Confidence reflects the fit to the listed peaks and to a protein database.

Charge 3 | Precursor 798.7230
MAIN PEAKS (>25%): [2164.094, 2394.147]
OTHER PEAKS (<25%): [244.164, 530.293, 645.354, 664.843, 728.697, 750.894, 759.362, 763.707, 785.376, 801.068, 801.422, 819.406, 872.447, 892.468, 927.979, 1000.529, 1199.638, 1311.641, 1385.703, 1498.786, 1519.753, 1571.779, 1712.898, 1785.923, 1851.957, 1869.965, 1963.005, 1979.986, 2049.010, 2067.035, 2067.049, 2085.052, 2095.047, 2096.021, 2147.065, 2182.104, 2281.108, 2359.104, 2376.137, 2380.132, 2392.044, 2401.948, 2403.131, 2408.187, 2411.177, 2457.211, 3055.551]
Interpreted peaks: no assignments
Call: no reliable match
Measured neutral mass: 2393.147 Da

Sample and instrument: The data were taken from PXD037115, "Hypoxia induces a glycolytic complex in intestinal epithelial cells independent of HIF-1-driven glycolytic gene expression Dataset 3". Taxon: Homo sapiens. The sample: strain: Caco-2; material: cells. Protease for the digest: trypsin. Instrument | Q Exactive. Peaks come from MaxQuant's processed lists, in which most multiply charged fragments are given as 1+.